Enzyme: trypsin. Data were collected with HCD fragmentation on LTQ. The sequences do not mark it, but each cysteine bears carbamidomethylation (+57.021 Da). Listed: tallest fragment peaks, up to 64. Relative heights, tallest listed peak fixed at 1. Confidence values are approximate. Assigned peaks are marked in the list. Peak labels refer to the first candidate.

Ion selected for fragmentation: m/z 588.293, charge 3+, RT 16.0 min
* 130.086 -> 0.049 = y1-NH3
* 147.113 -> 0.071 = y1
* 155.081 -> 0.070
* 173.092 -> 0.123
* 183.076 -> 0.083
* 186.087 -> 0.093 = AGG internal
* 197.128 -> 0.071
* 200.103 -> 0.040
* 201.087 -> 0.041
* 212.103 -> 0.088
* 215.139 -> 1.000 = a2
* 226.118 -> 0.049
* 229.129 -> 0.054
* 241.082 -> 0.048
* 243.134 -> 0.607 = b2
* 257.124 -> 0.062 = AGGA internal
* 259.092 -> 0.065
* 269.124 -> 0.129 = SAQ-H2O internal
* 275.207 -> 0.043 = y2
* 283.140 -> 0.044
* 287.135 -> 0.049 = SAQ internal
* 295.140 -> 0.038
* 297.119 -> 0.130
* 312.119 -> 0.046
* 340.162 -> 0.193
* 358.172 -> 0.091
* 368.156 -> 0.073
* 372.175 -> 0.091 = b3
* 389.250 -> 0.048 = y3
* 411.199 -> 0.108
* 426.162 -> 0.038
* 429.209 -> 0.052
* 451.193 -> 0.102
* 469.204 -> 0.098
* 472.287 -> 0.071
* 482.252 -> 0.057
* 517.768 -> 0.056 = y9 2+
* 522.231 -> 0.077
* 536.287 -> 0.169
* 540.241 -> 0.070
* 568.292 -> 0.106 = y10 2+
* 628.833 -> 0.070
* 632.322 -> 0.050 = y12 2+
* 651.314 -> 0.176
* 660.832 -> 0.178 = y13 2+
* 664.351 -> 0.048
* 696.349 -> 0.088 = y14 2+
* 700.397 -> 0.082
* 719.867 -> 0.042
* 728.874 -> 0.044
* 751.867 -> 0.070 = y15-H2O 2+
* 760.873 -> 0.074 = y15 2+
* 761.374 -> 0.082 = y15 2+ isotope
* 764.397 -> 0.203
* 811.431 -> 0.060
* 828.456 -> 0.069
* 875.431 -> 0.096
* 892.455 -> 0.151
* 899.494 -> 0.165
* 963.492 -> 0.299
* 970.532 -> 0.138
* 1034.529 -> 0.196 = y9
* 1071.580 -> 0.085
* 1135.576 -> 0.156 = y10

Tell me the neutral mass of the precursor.
Computed: 1761.857 Da. Method: (m/z − 1.00728) × 3.

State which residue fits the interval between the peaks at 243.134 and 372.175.
Gap of 129.041 observed, consistent with residue mass 129.043 for glutamate (E).

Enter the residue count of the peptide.
17 amino acid residues.

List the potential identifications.
LEEAGGATSAQVEMNKK
Confidence in the match: probable

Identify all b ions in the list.
b2 and b3.

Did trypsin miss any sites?
1 missed: after K16.

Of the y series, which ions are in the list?
y1, y2, y3, y9, y10, y12, y13, y14 and y15.